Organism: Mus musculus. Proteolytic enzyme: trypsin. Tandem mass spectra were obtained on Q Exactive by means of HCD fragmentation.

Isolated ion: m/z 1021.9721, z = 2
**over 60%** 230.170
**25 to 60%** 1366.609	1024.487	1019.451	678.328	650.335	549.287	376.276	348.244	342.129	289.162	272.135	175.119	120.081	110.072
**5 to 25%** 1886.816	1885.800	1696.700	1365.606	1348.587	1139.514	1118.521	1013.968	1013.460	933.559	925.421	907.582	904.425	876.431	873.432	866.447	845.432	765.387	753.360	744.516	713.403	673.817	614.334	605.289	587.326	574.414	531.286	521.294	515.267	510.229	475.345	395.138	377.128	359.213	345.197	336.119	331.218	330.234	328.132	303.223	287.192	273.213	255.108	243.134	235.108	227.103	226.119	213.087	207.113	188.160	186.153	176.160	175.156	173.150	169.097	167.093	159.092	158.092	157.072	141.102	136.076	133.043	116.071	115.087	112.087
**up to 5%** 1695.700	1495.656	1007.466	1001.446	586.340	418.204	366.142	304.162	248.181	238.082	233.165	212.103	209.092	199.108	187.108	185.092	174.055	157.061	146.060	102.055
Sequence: (+229.16)-TW(+31.99)EPEDVC(+57.02)SFLENR - 0.90
Modified residues: a TMT 6/10/11-plex tag on the N-terminus, dioxidation on W2 and carbamidomethylation on C8; Elemental formula: C85[13C]4H132N21[15N]O31S; Calculated monoisotopic mass: 2041.9254 Da; Intensity explained: 58%; Bonds covered: 11 of 13; Protein: Deoxynucleoside triphosphate triphosphohydrolase SAMHD1 (Samhd1, Q60710); Species: Mus musculus; Precursor neutral mass: 2041.930 Da
Peaks accounted for: 102.055: Imm-E, 112.087: Imm-R-17, 120.081: Imm-F, 133.043: Imm-C(cam), 158.092: y1-17, 159.092: Imm-W, 175.119: y1, 199.108: EP-28 internal, 207.113: SF-28 internal, 209.092: EP-18 internal, 227.103: EP internal, 230.170: cleaved tag, 235.108: SF internal, 243.134: LE internal, 272.135: y2-17, 289.162: y2, 303.223: a1, 331.218: b1, 342.129: PED internal, 377.128: C(+57.02)SF-18 internal, 395.138: C(+57.02)SF internal, 418.204: y3, 521.294: a2, 531.286: y4, 549.287: b2, 650.335: a3, 678.328: b3, 765.387: y6, 876.431: a5, 904.425: b5, 925.421: y7, 1001.446: b6-18, 1007.466: y8-17, 1013.460: p-17^2, 1013.968: p-17^2 13C, 1019.451: b6, 1024.487: y8, 1118.521: b7, 1139.514: y9, 1348.587: y11-17, 1695.700: y13-17, 1696.700: y13-17 13C